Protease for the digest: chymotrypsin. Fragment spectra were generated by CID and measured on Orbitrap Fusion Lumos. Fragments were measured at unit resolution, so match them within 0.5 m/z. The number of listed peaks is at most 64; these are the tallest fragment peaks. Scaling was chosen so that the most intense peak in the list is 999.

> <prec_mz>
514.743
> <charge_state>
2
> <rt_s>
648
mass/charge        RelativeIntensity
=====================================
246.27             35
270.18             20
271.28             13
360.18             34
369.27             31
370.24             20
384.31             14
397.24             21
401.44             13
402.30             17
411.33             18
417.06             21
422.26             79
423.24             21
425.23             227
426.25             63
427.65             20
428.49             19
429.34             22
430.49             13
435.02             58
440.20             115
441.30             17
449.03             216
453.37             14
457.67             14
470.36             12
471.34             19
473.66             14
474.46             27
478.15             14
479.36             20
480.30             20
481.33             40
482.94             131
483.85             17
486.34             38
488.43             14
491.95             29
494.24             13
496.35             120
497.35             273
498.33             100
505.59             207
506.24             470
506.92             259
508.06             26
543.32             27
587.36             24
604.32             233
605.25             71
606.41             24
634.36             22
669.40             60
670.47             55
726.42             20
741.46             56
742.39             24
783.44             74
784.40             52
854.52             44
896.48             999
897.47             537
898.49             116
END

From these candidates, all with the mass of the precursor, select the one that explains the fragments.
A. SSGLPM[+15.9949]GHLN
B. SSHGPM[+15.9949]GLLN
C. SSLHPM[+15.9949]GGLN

C; SSLHPM[+15.9949]GGLN. The b and y ions that match come to 9 for A, 9 for B and 14 for C.

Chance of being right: 0.99
Annotation: y2 at 246.27; y4 at 360.18; y6 at 604.32; y7 at 741.46; y8 at 854.52; b4 at 425.23; b6 at 669.40; b7 at 726.42; b8 at 783.44; b9 at 896.48; b9++ at 449.03; y6-NH3 at 587.36; a4 at 397.24; precursor-H2O++ at 506.24; b4 13C at 426.25; y6 13C at 605.25; y7 13C at 742.39; b9 13C at 897.47